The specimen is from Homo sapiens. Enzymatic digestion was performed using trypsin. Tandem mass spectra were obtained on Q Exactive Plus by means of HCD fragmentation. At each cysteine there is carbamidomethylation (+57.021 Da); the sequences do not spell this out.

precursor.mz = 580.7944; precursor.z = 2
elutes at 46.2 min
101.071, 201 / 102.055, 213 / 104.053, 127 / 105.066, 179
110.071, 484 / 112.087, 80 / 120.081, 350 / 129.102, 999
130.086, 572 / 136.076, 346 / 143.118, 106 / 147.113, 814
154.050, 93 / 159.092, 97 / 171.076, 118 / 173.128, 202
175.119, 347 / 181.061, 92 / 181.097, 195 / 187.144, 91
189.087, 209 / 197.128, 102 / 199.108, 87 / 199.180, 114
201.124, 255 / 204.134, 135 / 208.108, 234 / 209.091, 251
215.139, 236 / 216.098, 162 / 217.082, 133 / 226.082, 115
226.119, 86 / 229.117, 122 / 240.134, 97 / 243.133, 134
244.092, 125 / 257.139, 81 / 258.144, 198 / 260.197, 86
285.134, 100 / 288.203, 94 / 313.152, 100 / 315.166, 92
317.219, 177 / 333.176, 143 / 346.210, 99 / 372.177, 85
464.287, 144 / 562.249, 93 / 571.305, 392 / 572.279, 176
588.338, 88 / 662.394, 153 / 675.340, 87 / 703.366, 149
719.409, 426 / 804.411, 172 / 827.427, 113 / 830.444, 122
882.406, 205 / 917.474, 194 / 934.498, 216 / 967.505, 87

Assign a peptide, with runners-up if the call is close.
QDLTDELAQK
Reliability: high, 99%

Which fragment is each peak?
a1	101.071
imm. E	102.055
y1-18	129.102
y1-17	130.086
y1	147.113
a2	216.098
b2-18	226.082
b2	244.092
y2-17	258.144
y3	346.210
y5-17	571.305
precursor-17^2+	572.279
y5	588.338
y6	703.366
y7	804.411

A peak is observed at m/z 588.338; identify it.
The annotation at m/z 588.338 is y5, which stands for the last 5 residues (ELAQK), charge 1+.

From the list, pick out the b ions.
b2.

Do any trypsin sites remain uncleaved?
None present.